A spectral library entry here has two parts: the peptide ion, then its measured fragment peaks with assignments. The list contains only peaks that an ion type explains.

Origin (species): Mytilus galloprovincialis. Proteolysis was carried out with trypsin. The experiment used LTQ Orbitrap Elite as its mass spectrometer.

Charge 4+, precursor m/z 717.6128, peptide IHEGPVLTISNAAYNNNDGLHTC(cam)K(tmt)
110.07 <40.8> = Imm-H
136.08 <41.6> = Imm-Y
169.13 <7.8> = int. PV-CO
187.14 <17.8> = int. LT-CO
197.13 <12.7> = int. PV
202.08 <26.4> = int. SN
215.14 <8.3> = int. LT
223.16 <9.6> = a2
230.17 <26.7> = intact tag
251.15 <44.5> = b2
273.12 <25.1> = int. SNA
278.11 <7.8> = int. YN
376.28 <21.0> = y1
380.19 <28.2> = b3
437.21 <27.9> = b4
536.31 <59.2> = y2
605.34 <27.1> = a6
633.33 <69.6> = b6
637.35 <100.0> = y3
746.42 <43.7> = b7
774.41 <86.8> = y4
829.46 <52.3> = b8-H2O
847.47 <30.4> = b8
944.52 <24.9> = y6
1059.54 <9.6> = y7
1384.65 <9.8> = y10-NH3
Certainty: 0.99

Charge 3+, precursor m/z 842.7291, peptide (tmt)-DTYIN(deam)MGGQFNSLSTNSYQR
101.07 <15.7> = Imm-Q
120.08 <47.0> = Imm-F
136.08 <19.0> = Imm-Y
175.12 <36.1> = y1
230.17 <80.8> = intact tag
345.20 <24.0> = b1
446.24 <36.0> = b2
581.31 <28.2> = a3
609.31 <81.9> = b3
722.39 <47.1> = b4
837.42 <100.0> = b5
855.40 <39.9> = y7
1082.49 <17.1> = b8
1169.54 <14.1> = y10
Certainty: 0.99

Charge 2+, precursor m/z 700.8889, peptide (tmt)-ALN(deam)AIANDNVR
158.09 <10.1> = y1-NH3
175.12 <47.9> = y1
230.08 <11.1> = int. ND
230.17 <74.1> = intact tag
257.16 <8.6> = y2-NH3
273.21 <34.0> = a1
274.19 <10.2> = y2
300.16 <9.8> = int. LN(deam)A
301.11 <8.1> = int. AND
301.21 <49.9> = b1
371.21 <13.0> = y3-NH3
386.30 <8.3> = a2
388.23 <60.6> = y3
414.29 <21.6> = b2
529.32 <61.4> = b3
600.28 <8.9> = y5-NH3
600.36 <51.7> = b4
688.34 <8.4> = y6
713.44 <23.8> = b5
784.48 <8.0> = b6
855.43 <7.3> = y8-NH3
872.46 <100.0> = y8
970.46 <7.6> = y9-NH3
987.49 <35.2> = y9
1100.57 <7.6> = y10
1400.77 <7.9> = parent
Certainty: 0.99

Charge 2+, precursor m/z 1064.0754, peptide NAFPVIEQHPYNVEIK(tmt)
110.07 <45.8> = Imm-H
120.08 <78.0> = Imm-F
158.09 <69.3> = a2
169.13 <64.6> = int. PV-CO
186.09 <67.5> = b2
197.13 <91.5> = int. PV
230.17 <51.8> = intact tag
233.13 <21.5> = int. PY-CO
235.12 <21.4> = int. HP
245.13 <18.4> = int. FP
261.12 <14.0> = int. PY
310.21 <38.2> = int. PVI
333.16 <78.5> = b3
344.20 <15.2> = int. FPV
375.17 <46.6> = int. PYN
376.28 <57.9> = y1
395.17 <17.0> = int. EQH
430.21 <14.7> = b4
439.25 <39.1> = int. PVIE
474.23 <15.4> = int. PYNV
489.36 <46.1> = y2
567.31 <18.3> = int. PVIEQ
603.28 <19.5> = int. PYNVE
618.40 <49.8> = y3
704.37 <11.9> = int. PVIEQH
717.47 <21.4> = y4
831.51 <30.3> = y5
994.58 <22.6> = y6
1091.63 <100.0> = y7
Certainty: 0.99

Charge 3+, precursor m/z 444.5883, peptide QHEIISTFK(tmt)
110.07 <14.1> = Imm-H
120.08 <40.1> = Imm-F
230.17 <78.4> = intact tag
248.11 <22.5> = b2-H2O
249.10 <52.0> = b2-NH3
266.12 <24.4> = b2
267.11 <8.6> = int. HE
376.28 <100.0> = y1
377.16 <19.3> = b3-H2O
378.14 <46.5> = b3-NH3
395.17 <39.4> = b3
490.24 <12.3> = b4-H2O
491.22 <6.1> = b4-NH3
508.25 <13.1> = b4
523.34 <55.6> = y2
624.39 <9.7> = y3
711.42 <7.3> = y4
Certainty: 0.99